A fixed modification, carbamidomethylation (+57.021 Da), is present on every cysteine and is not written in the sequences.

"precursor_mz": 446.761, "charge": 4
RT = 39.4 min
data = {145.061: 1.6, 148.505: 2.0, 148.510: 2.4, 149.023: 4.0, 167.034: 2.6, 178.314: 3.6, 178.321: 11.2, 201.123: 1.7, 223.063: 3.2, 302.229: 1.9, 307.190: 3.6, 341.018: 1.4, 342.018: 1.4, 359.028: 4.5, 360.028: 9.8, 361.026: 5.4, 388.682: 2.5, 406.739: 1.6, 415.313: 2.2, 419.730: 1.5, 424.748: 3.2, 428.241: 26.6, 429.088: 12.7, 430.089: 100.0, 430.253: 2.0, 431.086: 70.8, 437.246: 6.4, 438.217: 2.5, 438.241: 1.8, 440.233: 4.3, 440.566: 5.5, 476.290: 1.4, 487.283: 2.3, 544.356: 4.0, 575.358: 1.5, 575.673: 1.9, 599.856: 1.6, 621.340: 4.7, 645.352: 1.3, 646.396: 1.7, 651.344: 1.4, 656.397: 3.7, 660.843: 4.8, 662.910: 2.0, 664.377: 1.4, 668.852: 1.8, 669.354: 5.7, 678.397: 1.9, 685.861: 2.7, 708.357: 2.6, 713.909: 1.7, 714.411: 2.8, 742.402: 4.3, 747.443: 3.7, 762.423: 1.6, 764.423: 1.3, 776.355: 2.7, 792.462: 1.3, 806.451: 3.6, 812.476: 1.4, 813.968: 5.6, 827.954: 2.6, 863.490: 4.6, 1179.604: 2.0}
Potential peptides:
- RKLEGPAGFKPIDTVR	highly likely, 90%
Formula: C80H134N24O22
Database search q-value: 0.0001
Stretches of unproven order: G5-F9, K10-P11, T14-V15
Fragment matches: c2 302.229, z7^2+ 406.739, c3 415.313, c9^2+ 487.283, c4 544.356, c11^2+ 599.856, z12^2+ 621.340, c12^2+ 656.397, b6-NH3 664.377, z13^2+ 685.861, c13^2+ 713.909, c13^2+ isotope 714.411, z14^2+ 742.402, z15^2+ 806.451, z7 812.476, c15^2+ 813.968

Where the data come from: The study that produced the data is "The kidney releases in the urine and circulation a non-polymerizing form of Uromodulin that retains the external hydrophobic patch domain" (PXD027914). Experimental condition: organism: Homo sapiens; method: Orbitrap Fusion Lumos, trypsin digest, EThcD. Protease for the digest: trypsin. Fragmentation was carried out by EThcD.